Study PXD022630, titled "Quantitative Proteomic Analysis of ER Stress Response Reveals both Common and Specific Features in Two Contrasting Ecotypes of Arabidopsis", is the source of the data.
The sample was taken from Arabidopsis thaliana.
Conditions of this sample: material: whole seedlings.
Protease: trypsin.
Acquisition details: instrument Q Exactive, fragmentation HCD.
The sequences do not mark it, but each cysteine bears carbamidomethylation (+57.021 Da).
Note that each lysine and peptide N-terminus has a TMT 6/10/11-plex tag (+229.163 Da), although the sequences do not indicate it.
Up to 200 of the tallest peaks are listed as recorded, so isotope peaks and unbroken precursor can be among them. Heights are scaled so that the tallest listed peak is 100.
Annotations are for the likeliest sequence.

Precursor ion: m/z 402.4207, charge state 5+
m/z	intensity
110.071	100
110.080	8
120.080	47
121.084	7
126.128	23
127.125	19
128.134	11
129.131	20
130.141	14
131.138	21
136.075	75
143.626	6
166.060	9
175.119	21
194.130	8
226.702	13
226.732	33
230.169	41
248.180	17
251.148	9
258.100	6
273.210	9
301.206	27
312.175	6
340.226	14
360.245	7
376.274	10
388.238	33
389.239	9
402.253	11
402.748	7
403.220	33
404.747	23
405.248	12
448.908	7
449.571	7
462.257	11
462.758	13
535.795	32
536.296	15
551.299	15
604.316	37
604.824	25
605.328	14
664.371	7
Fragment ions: 175.119: y1+ | 340.226: y3++ | 404.747: y4++ | 462.257: y5++ | 535.795: y6++ | 604.316: y7++ | 448.908: y8+++ | 301.206: b1+ | 388.238: b2+ | 551.299: b3+ | 664.371: b4+ | 273.210: a1+ | 360.245: a2+ | 251.148: internal LH | 110.071: imm. H | 120.080: imm. F | 136.075: imm. Y | 230.169: whole tag | 126.128: reporter | 127.125: reporter | 128.134: reporter | 129.131: reporter | 130.141: reporter | 131.138: reporter | 121.084: imm. F 13C | 389.239: b2+ 13C | 405.248: y4++ 13C | 462.758: y5++ 13C | 536.296: y6++ 13C | 604.824: y7++ 13C | 605.328: y7++ 13C2
Plausible peptides:
#1 ASYLHHFDEFKR 99%
Modified residues: only the fixed ones
Chemical formula: C88[13C]8H140N22[15N]2O23
Calculated monoisotopic mass: 2007.0732 Da
Precursor mass error: -3.0 ppm
Bonds covered: 10 of 11
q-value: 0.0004
Measured neutral mass: 2007.067 Da